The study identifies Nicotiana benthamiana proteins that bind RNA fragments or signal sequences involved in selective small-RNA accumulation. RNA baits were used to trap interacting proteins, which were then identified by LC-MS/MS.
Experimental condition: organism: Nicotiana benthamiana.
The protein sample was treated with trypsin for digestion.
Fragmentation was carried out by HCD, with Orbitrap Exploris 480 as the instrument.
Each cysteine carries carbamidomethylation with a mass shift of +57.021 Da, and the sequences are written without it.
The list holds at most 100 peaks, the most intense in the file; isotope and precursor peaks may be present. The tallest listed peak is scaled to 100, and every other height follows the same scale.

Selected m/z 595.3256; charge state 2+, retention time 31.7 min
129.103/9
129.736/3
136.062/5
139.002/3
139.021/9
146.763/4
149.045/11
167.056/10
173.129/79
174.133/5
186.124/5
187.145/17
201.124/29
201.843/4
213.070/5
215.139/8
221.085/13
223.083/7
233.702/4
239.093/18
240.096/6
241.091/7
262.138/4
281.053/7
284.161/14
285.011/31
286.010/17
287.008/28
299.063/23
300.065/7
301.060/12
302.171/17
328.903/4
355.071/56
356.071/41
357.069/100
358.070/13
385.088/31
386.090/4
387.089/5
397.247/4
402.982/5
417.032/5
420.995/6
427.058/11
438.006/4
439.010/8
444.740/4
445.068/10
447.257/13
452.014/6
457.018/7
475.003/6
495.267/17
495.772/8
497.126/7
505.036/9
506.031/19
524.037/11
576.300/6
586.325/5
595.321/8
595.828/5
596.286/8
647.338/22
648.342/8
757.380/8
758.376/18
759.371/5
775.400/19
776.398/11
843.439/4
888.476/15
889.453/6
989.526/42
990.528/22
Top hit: TVTIQAEGKDK, probability 99%
Formula: C50H88N14O19 | Precursor mass error: +1.4 ppm | Matched intensity: 37% | Bond coverage: 7 of 10 | Stretches of unproven order: T1-V2, G8-K9, D10-K11
Labelled peaks:
* 262.138 = y2+
* 447.257 = y4+
* 576.300 = y5+
* 647.338 = y6+
* 775.400 = y7+
* 888.476 = y8+
* 444.740 = y8++
* 989.526 = y9+
* 495.267 = y9++
* 201.124 = b2+
* 302.171 = b3+
* 129.103 = y1-H2O+
* 757.380 = y7-H2O+
* 758.376 = y7-NH3+
* 284.161 = b3-H2O+
* 397.247 = b4-H2O+
* 173.129 = a2+
* 586.325 = precursor-H2O++
* 595.321 = precursor++
* 174.133 = a2+ isotope
* 495.772 = y9++ isotope
* 595.828 = precursor++ isotope
* 648.342 = y6+ isotope
* 776.398 = y7+ isotope
* 990.528 = y9+ isotope